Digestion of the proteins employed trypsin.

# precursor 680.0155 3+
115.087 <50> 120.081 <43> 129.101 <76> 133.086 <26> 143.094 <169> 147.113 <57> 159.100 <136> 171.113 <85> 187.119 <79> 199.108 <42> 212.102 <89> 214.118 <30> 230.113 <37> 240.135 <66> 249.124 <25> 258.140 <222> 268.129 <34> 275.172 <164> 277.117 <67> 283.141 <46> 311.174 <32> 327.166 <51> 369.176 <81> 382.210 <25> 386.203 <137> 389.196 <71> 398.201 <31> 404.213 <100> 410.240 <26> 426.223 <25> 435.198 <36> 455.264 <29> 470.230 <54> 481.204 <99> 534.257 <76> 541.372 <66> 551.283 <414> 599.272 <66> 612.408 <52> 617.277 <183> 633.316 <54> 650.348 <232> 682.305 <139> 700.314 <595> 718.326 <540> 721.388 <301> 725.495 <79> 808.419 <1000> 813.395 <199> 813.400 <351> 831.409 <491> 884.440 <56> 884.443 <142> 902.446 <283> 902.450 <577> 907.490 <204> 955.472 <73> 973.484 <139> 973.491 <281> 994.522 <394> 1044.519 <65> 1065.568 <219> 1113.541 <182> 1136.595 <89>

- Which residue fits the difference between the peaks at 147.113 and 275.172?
  The match is glutamine (Q): gap 128.059, residue mass 128.059.

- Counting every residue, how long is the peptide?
  Residues: 20.

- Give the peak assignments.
  F immonium = 120.081, y1-H2O = 129.101, y1 = 147.113, a2 = 171.113, b2 = 199.108, AAS-H2O internal = 212.102, AAA internal = 214.118, AAS internal = 230.113, FE-CO internal = 249.124, b3-H2O = 268.129, y2 = 275.172, FE internal = 277.117, b4-H2O = 369.176, y3-H2O = 386.203, y3 = 404.213, b5-H2O = 470.230, y4-NH3 = 534.257, y4 = 551.283, b6-H2O = 599.272, b6 = 617.277, y5 = 650.348, b7-H2O = 700.314, b7 = 718.326, y6 = 721.388, y7 = 808.419, b8-H2O = 813.400, b8 = 831.409, b9-H2O = 884.440, b9 = 902.446, y8 = 907.490, b10-H2O = 955.472, b10 = 973.484, y9 = 994.522, b11 = 1044.519, b12-H2O = 1113.541, y11 = 1136.595

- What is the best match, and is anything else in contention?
  - PTSTTETIAAASVSAVFEQK - 99%

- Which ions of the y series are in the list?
  y1, y2, y3, y4, y5, y6, y7, y8, y9 and y11.

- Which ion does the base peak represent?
  m/z 808.419 is identified as y7, representing the last 7 residues (SAVFEQK), charge 1+.

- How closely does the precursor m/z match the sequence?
  The calculated value is m/z 680.0161, and the resulting error is -1.0 ppm.